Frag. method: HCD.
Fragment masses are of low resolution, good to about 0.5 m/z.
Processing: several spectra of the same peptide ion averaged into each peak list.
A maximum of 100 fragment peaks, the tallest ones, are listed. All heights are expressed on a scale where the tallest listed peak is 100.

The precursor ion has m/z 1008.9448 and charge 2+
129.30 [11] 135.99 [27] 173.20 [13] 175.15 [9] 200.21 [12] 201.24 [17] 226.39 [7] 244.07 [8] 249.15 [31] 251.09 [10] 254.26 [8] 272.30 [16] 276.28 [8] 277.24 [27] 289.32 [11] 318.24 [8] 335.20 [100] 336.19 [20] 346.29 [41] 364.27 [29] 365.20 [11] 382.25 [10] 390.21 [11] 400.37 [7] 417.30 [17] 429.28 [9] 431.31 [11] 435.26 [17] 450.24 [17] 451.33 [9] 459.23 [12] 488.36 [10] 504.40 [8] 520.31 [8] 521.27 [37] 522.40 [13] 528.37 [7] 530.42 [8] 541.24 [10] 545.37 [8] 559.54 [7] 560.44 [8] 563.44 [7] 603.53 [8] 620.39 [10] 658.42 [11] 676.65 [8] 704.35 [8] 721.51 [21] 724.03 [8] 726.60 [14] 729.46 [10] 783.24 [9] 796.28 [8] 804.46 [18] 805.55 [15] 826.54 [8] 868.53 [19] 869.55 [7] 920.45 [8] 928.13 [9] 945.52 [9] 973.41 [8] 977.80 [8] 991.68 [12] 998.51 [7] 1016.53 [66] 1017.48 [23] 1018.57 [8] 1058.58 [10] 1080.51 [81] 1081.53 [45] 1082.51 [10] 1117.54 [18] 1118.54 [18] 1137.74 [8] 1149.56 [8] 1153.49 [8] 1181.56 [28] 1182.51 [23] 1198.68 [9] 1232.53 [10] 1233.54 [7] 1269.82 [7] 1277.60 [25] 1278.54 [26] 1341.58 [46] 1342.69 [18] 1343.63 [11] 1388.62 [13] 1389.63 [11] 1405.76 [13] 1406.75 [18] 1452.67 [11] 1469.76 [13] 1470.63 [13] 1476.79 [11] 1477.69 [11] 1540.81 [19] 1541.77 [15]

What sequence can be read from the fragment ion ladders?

The neutral mass calculated from the precursor m/z 1008.9448 and charge 2+ is 2015.875 Da.

Stepping through the y ions from the C-terminus, beginning from water plus a proton (19.018):
y1 175.15: +156.13 = R
y ion 335.20: +160.05 = a gap consistent with C + G
y ion 450.24: +115.04 = D
y ion 521.27: +71.03 = A
y ion 620.39: +99.12 = V
y ion 721.51: +101.12 = T
y ion 868.53: +147.02 = maybe F, or M(+15.99)
y ion 1080.51: +211.98 = a gap consistent with D + P, or L/I + V
y ion 1181.56: +101.05 = T
y ion 1341.58: +160.02 = a gap consistent with C + G
y ion 1469.76: +128.18 = K/Q
y ion 1540.81: +71.05 = A
What is left from the last y ion to MH+: 476.07 = a stretch that the mass alone does not identify

Beginning at a proton (1.007), read the b ions from the N-terminus:
b2 277.24: +276.23 = a gap consistent with E + F, or E + M(+15.99), or L/I + Y
b3 364.27: +87.03 = S
b ion 1149.56: +785.29 = a stretch that the mass alone does not identify

Across the two ladders, b 364.27 to the complement of y 1540.81: 112.81 = L/I

So far the sequence reads {276.23}SLA(K/Q){160.02}T{211.98}{147.02}TVAD{160.05}R, with masses in place of the unread parts. Each L may be isoleucine.

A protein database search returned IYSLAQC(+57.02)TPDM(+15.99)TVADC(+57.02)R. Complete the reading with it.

276.23 Da is IY, whose residues add up to 276.147.
160.02 Da is C(+57.02), whose residues add up to 160.031.
211.98 Da is PD, whose residues add up to 212.080.
147.02 Da is M(+15.99), whose residues add up to 147.035.
160.05 Da is C(+57.02), whose residues add up to 160.031.
Calculated mass 2015.875 Da; observed 2015.875 Da.

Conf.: 0.99
Peak identities: 135.99 is imm. Y, 175.15 is y1, 249.15 is a2, 277.24 is b2, 318.24 is y2-NH3, 335.20 is y2, 346.29 is b3-H2O, 364.27 is b3, 450.24 is y3, 459.23 is b4-H2O, 520.31 is a5, 521.27 is y4, 522.40 is y4 M+1, 530.42 is b5-H2O, 620.39 is y5, 658.42 is b6-H2O, 704.35 is y6-NH3, 721.51 is y6, 868.53 is y7, 869.55 is y7 M+1, 920.45 is b8-NH3, 1016.53 is b9-H2O, 1017.48 is b9-H2O M+1, 1080.51 is y9, 1081.53 is y9 M+1, 1149.56 is b10, 1181.56 is y10, 1182.51 is y10 M+1, 1278.54 is b11-H2O, 1341.58 is y11, 1342.69 is y11 M+1, 1469.76 is y12, 1470.63 is y12 M+1, 1540.81 is y13, 1541.77 is y13 M+1